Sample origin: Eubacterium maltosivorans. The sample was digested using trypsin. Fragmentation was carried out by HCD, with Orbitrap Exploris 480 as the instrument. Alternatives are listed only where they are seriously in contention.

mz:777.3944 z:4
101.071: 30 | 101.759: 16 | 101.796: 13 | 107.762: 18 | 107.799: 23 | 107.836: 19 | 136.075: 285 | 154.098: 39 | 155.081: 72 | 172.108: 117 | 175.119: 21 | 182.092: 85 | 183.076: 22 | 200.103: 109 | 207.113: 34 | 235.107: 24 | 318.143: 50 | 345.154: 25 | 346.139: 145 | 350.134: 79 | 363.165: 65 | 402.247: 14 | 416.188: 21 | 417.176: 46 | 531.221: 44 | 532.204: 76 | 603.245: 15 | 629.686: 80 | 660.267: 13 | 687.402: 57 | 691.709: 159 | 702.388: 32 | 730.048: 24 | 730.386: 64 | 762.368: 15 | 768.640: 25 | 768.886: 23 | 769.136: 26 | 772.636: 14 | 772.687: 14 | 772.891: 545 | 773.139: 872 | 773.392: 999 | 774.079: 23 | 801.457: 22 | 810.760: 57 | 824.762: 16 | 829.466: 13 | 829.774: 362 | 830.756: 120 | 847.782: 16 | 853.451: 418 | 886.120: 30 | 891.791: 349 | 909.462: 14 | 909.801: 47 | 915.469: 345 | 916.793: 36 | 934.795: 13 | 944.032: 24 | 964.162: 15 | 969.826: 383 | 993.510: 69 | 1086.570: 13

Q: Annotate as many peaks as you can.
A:
| m/z | ion |
|---|---|
| 773.392 | p-17^4+ isotope |
| 773.139 | p-17^4+ |
| 772.891 | p-18^4+ |
| 853.451 | y25^3+ |
| 969.826 | y28^3+ |
| 829.774 | y24^3+ |
| 891.791 | y26^3+ |
| 915.469 | y27^3+ |
| 136.075 | imm Y |
| 691.709 | y20^3+ |
| 346.139 | b3-17 |
| 172.108 | a2 |
| 200.103 | b2 |
| 182.092 | b2-18 |
| 629.686 | y18^3+ |
| 350.134 | int YAD |
| 532.204 | b5-17 |
| 993.510 | y29^3+ |
| 363.165 | b3 |
| 810.760 | y23^3+ |
| 687.402 | y14^2+ |
| 417.176 | b4-17 |
| 531.221 | b5-18 |
| 207.113 | int AY-28 |
| 702.388 | y8 |
| 101.071 | a1 |
| 345.154 | b3-18 |
| 730.048 | y21^3+ |
| 235.107 | int AY |
| 944.032 | y18^2+ |
| 801.457 | y9 |
| 183.076 | b2-17 |
| 175.119 | y1 |
| 416.188 | b4-18 |
| 603.245 | b6-17 |
| 402.247 | y4 |
| 660.267 | b7-17 |

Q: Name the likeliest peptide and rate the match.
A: QAYADAGLEDADIERDRFGVIVGSGVGGLR
Confidence: 0.99